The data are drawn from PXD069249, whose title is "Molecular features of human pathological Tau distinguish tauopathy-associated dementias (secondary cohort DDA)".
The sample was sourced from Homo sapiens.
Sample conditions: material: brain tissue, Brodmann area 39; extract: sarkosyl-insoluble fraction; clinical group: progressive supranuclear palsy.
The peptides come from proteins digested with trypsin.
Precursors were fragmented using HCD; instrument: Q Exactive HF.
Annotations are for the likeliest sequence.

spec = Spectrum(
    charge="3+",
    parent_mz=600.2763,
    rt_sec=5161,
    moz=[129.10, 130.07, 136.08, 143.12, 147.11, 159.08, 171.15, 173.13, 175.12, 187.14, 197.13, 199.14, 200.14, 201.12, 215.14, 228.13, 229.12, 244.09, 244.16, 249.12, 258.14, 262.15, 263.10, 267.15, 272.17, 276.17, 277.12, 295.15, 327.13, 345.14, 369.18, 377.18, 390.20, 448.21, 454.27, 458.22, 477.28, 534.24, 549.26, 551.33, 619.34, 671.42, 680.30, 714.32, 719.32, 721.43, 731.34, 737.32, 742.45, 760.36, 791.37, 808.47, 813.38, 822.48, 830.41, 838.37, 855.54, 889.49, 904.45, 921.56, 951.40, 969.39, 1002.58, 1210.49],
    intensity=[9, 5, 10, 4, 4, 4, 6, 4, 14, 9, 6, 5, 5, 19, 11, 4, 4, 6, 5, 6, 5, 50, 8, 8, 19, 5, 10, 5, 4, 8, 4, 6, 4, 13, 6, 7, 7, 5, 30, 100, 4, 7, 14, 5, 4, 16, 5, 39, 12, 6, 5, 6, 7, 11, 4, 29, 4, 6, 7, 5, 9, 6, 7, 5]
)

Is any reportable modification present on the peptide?
Nope.

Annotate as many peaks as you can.
y1 (175.12) | y2 (262.15) | y3 (377.18) | y4 (448.21) | y5 (549.26) | y6 (680.30) | y7 (737.32) | y8 (838.37) | b2 (215.14) | b4 (458.22) | b7 (731.34) | b8 (830.41) | y7-H2O (719.32) | y9-H2O (951.40) | y12-H2O (1210.49) | b2-H2O (197.13) | b7-NH3 (714.32) | b8-NH3 (813.38) | a2 (187.14) | internal-TG (159.08) | internal-NI-CO (200.14) | internal-NI (228.13) | internal-EN (244.09) | internal-TEN-H2O (327.13) | internal-TEN (345.14)

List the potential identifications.
  ITENIGCVMTGMTADSR: 99%